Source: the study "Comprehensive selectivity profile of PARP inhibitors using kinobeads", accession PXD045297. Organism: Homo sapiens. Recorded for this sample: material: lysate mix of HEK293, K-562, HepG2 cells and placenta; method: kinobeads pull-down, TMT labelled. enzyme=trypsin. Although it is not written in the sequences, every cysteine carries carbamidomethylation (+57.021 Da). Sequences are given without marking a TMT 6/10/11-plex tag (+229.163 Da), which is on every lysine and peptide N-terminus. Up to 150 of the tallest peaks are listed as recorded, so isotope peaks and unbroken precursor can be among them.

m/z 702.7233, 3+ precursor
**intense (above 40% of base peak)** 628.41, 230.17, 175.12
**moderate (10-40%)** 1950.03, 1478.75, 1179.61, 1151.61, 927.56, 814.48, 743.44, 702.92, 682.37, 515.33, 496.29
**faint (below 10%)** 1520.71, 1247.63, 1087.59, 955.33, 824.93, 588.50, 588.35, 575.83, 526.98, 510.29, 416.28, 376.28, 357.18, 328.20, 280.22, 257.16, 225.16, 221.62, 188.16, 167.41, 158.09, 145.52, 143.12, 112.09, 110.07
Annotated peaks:
112.09,immonium R-NH3
158.09,y1-NH3
175.12,y1
230.17,tag ion
257.16,y2-NH3
328.20,y3-NH3
510.29,b5++
515.33,y5
628.41,y6
682.37,b8++
743.44,y7
814.48,y8
824.93,b11++
927.56,y9
1087.59,y10
1151.61,a6
1179.61,b6
1247.63,y11
1478.75,b9
Possible peptides:
1. KNGTCCIADLGLAVR (99%)
Modified residues: only the fixed ones
Chemical formula: C83[13C]8H158N24[15N]2O26S2
Precursor error: -0.5 ppm
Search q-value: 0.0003
Organism: Homo sapiens
Observed mass: 2105.148 Da